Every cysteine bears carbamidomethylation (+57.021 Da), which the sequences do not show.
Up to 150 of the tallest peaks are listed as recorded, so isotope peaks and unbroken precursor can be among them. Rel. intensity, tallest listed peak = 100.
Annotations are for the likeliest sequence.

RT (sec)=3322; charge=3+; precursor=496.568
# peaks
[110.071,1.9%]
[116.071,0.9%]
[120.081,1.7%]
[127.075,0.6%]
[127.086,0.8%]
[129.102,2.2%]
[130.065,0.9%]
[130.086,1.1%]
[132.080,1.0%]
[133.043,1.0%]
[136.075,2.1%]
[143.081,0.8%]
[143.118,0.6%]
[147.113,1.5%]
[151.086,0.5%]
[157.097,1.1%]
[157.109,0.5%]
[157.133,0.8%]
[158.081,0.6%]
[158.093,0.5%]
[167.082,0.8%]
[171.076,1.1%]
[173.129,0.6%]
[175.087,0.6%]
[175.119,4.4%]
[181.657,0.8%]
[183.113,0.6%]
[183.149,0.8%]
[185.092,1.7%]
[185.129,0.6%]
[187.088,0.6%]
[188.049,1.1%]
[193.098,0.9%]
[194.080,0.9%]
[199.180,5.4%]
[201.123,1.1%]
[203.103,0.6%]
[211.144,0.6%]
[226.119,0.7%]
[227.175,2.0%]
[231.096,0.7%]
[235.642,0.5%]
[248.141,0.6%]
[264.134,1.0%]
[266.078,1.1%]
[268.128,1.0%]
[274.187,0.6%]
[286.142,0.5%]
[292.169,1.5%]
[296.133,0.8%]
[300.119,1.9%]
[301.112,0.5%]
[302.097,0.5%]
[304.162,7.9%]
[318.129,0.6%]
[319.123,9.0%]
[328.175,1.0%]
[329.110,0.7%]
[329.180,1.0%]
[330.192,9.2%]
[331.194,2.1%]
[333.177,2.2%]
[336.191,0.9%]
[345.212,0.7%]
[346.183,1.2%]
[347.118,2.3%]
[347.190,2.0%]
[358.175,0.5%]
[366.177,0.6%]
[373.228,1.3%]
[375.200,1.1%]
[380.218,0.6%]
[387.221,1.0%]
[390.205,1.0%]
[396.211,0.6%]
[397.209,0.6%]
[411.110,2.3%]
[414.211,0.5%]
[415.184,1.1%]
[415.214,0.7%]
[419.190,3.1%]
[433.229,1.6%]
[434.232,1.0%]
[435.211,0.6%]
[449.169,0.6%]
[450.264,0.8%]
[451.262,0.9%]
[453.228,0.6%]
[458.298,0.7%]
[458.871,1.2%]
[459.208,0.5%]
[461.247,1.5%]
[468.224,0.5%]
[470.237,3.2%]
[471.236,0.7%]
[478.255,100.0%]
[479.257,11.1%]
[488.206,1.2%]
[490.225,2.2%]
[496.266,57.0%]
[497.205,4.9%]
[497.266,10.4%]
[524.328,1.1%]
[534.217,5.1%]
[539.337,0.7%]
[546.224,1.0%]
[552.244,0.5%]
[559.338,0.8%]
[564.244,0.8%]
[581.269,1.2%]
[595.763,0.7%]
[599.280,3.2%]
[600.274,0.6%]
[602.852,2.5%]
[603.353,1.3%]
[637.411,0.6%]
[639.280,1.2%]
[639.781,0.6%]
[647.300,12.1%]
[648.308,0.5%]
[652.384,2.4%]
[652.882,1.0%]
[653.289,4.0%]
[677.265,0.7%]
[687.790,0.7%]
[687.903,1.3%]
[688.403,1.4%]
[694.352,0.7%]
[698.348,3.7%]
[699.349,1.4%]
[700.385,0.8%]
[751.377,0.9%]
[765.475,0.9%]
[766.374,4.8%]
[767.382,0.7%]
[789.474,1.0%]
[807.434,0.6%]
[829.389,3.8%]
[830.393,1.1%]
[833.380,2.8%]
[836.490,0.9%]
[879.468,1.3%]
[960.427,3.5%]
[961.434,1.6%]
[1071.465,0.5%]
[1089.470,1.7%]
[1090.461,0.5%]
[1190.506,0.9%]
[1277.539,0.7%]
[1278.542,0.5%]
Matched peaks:
| m/z | ion |
|---|---|
| 147.113 | y(1) |
| 333.177 | y(3) |
| 470.237 | y(4) |
| 599.280 | y(5) |
| 698.348 | y(6) |
| 829.389 | y(7) |
| 960.427 | y(8) |
| 1089.470 | y(9) |
| 595.763 | y(10)²⁺ |
| 639.280 | y(11)²⁺ |
| 458.871 | y(12)³⁺ |
| 211.144 | b(2) |
| 129.102 | y(1)-H2O |
| 130.086 | y(1)-NH3 |
| 581.269 | y(5)-H2O |
| 1071.465 | y(9)-H2O |
| 183.149 | a(2) |
| 110.071 | imm. H |
| 459.208 | y(12)³⁺ iso1 |
| 471.236 | y(4) iso1 |
| 639.781 | y(11)²⁺ iso1 |
| 699.349 | y(6) iso1 |
| 830.393 | y(7) iso1 |
| 961.434 | y(8) iso1 |
What it could be:
#1 LPSTEMMVEHGEK - 90%
Chemical formula: C62H102N16O22S2
Bond coverage: 11 of 12
Protein match: Hydroxymycolate synthase MmaA4 (mmaA4, Q79FX8)
Organism: Mycobacterium tuberculosis
Neutral mass: 1486.682 Da
Residues whose order the peaks leave open: G11-E12
Likely co-fragmented peptide: CWLDDER/2 at m/z 497.21, with y(1) 175.119, y(2) 304.162, b(2) 347.118, y(3) 419.190, y(4) 534.217, y(5) 647.300, y(6) 833.380

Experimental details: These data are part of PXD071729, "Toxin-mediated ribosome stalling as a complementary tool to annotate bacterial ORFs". This one is from Mycobacterium tuberculosis H37Rv. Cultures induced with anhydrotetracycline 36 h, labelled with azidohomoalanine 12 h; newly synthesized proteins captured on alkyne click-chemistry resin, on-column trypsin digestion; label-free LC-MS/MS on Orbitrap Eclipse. Digestion protease: trypsin. Spectrometer: Orbitrap Eclipse.